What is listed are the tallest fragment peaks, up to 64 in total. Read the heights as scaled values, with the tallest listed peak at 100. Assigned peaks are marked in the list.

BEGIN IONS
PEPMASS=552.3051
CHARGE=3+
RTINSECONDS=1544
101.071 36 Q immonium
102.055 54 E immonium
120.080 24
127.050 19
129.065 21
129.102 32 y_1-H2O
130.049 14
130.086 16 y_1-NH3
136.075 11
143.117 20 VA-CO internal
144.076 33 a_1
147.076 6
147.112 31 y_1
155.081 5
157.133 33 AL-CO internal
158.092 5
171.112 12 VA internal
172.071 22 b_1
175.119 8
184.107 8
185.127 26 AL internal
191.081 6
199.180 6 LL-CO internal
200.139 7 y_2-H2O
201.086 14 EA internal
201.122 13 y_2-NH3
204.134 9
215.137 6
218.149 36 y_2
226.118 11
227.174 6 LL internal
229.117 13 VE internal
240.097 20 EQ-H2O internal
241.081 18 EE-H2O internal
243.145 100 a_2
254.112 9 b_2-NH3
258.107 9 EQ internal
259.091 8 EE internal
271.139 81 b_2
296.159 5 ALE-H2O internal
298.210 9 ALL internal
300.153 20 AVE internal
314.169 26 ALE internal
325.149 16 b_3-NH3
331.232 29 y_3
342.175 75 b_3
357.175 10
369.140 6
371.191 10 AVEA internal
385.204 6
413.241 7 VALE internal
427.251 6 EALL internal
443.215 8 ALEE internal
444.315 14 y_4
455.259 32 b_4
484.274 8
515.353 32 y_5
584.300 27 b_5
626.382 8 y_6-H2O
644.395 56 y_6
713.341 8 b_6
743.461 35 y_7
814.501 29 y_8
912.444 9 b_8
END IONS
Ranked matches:
1) [Carbamidomethyl]-NVALEEQAVEALLAK, probability 85%
Molecular formula: C72H123N19O25
Error: -0.2 ppm
Share of listed intensity explained: 86%
Bond coverage: 14 of 14
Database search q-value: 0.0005
Precursor neutral mass: 1653.893 Da
Order not shown by the fragments: none

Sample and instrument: Peptides were generated by digestion with trypsin. The instrument in this experiment was Q Exactive HF; ions were fragmented by HCD.